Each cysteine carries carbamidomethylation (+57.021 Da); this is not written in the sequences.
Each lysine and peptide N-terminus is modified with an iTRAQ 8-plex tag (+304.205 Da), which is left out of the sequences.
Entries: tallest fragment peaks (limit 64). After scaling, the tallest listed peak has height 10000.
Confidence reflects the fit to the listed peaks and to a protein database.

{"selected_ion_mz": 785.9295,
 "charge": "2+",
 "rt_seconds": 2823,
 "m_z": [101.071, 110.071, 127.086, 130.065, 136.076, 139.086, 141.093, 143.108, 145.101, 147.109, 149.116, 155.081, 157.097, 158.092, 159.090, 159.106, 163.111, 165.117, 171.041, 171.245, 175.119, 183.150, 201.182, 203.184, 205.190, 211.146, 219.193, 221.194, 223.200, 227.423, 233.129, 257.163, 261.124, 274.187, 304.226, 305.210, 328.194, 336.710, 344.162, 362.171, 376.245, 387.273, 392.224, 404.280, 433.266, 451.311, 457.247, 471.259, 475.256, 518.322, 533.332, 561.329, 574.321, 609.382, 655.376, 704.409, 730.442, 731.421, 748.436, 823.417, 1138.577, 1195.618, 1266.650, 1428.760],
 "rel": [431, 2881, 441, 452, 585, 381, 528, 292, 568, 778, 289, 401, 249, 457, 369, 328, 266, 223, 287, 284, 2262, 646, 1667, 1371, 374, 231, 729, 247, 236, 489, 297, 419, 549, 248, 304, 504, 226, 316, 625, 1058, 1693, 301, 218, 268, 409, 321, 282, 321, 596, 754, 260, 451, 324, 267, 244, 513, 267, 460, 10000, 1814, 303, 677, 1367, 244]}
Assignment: AGGAFDPYTLVR [near certain]
Chemical formula: C65[13C]7H111N18[15N]O20 | Theoretical neutral mass: 1569.8458 Da | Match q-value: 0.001 | Source protein: Synaptogyrin (SYNGR1, A0A452F4G5) | Protein positions: 11-22
Annotated peaks:
175.12  y1
274.19  y2
387.27  y3
748.44  y6
1138.58  y10
1195.62  y11
376.25  b1
433.27  b2
561.33  b4
823.42  b6
158.09  y1-NH3
257.16  y2-NH3
731.42  y6-NH3
533.33  a4
233.13  internal PY-CO
261.12  internal PY
344.16  internal PYT-H2O
362.17  internal PYT
475.26  internal PYTL
574.32  internal PYTLV
136.08  imm(Y)
305.21  tag ion

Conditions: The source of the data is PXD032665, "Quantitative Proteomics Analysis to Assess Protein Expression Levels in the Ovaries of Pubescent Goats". Taxonomy: Capra hircus. Recorded for this sample: strain: Anhui white goat; material: ovary; itraq mix: prepubertal and pubertal ovaries. Peptides were produced with trypsin as the protease. The instrument in this experiment was Q Exactive HF.